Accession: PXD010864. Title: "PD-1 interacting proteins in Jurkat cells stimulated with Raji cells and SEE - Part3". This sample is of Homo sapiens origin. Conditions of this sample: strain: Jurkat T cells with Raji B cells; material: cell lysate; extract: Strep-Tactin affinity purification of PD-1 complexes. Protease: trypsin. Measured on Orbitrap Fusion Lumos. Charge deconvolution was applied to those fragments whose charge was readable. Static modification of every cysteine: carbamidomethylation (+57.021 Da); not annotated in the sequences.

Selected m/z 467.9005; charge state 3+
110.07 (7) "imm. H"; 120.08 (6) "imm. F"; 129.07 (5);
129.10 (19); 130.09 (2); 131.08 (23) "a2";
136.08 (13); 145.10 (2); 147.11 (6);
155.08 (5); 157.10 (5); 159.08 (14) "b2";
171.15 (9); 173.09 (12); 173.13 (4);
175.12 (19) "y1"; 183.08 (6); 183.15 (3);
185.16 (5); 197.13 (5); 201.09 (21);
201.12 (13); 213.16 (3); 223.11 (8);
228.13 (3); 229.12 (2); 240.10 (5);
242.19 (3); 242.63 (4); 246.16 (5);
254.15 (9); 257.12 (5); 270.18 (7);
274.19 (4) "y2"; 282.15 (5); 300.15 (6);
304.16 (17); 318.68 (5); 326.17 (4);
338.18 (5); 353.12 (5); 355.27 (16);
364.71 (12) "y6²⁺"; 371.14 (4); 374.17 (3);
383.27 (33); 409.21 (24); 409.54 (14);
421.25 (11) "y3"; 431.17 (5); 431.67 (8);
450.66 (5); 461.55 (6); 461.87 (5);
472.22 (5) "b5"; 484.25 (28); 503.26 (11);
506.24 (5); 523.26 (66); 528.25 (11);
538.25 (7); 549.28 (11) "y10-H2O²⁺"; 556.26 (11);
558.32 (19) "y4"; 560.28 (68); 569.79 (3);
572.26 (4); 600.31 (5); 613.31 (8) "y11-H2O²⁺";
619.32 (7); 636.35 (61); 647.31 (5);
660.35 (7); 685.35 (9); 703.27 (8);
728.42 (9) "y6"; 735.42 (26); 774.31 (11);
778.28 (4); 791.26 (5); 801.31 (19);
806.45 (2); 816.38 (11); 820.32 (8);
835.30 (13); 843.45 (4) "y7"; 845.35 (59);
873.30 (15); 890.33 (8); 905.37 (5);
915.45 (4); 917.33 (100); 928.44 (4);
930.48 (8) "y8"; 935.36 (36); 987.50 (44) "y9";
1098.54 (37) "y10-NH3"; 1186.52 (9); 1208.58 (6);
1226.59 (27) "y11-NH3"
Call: SAQQGSDGLHFVR (confidence 99%)
Monoisotopic mass: 1400.6797 Da
Share of listed intensity explained: 21%
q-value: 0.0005
Taxon: Homo sapiens
Neutral mass: 1400.680 Da